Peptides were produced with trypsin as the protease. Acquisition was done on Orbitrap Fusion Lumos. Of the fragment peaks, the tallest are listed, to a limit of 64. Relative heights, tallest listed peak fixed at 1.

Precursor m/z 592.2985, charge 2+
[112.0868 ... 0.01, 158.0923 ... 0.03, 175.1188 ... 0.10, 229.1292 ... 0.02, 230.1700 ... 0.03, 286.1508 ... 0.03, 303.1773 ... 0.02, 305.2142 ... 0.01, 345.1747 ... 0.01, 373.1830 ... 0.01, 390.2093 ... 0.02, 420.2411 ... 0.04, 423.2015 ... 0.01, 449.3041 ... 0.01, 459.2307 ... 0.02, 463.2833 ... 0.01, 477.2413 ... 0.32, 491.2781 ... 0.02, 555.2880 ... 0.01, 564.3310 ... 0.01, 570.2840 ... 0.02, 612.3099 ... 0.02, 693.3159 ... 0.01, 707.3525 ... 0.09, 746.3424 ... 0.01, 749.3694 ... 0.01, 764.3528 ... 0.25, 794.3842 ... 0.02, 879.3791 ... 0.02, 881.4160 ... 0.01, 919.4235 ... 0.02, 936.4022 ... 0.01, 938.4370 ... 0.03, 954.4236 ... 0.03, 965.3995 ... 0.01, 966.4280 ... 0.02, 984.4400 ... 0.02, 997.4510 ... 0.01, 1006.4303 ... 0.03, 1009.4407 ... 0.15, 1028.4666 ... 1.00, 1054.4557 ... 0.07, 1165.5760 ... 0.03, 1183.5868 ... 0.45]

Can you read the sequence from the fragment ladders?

The precursor appears at m/z 592.2985 with charge 2+; its neutral mass is 1182.582 Da.

Reading the y ions from the C-terminus, with water plus a proton (19.018) as the start:
y1 175.1188: +156.1010 = R
y? 303.1773: +128.0585 = perhaps Q, or A + G (order unknown)
y? 390.2093: +87.0320 = S
y? 477.2413: +87.0320 = S
y? 693.3159: +216.0746 = perhaps D + T, or E + S (order unknown)
y? 764.3528: +71.0369 = A
Subtract the last y ion from the whole peptide (MH+): 419.24 = D with the terminal +304.21

b series | from N-terminus | start H+ (1.007):
b1 420.2411: +419.2338 = D with the terminal +304.21
b2 491.2781: +71.0370 = A
b4 707.3525: +216.0744 = perhaps D + T, or E + S (order unknown)
b5 794.3842: +87.0317 = S
b6 881.4160: +87.0318 = S
b7 938.4370: +57.0210 = G
MH+ less water exceeds the last b ion by 227.14, corresponding to perhaps A + R, or L/I + N, or Q + V (order unknown)

Across the two ladders, b 938.4370 to the complement of y 175.1188: 71.04 = A

What the steps support is (tmtpro)-DA(216.0744 Da)SSGAR; they leave the rest open.

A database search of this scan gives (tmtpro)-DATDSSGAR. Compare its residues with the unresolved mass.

Gap 216.0744 -> TD (216.075)
Total: 1182.580 Da calculated, 1182.582 Da from the precursor.

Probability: 99%
Fragment ions:
* 175.1188 = y1
* 303.1773 = y3
* 390.2093 = y4
* 477.2413 = y5
* 693.3159 = y7
* 764.3528 = y8
* 420.2411 = b1
* 491.2781 = b2
* 707.3525 = b4
* 794.3842 = b5
* 881.4160 = b6
* 938.4370 = b7
* 158.0923 = y1-NH3
* 229.1292 = y2-NH3
* 286.1508 = y3-NH3
* 373.1830 = y4-NH3
* 459.2307 = y5-H2O
* 746.3424 = y8-H2O
* 463.2833 = a2
* 564.3310 = a3
* 1183.5868 = p
* 112.0868 = imm R-NH3
* 305.2142 = intact tag